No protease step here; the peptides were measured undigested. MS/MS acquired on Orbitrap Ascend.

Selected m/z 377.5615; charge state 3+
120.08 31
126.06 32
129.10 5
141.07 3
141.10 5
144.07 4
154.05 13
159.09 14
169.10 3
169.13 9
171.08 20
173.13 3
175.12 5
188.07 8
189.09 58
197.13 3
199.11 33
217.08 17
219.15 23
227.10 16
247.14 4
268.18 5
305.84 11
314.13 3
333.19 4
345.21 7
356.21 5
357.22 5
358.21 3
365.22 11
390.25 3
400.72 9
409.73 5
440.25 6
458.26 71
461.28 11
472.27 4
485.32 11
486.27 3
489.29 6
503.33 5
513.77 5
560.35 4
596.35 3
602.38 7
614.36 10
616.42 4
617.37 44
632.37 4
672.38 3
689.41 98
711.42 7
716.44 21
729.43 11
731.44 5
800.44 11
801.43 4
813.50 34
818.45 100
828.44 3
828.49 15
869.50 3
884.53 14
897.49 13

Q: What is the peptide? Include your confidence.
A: FVAPVGVASKR
Reliability: 99%
Runners-up: nothing close

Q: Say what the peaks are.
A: 120.08 = immonium F, 175.12 = y1, 219.15 = a2, 247.14 = b2, 390.25 = y3, 461.28 = y4, 560.35 = y5, 617.37 = y6, 716.44 = y7, 813.50 = y8, 884.53 = y9
Likely co-fragmented peptide: SEPESIRKW/3 at m/z 377.87, with 217.08 = b2, 314.13 = b3, 333.19 = y2, 489.29 = y3, 602.38 = y4, 689.41 = y5, 818.45 = y6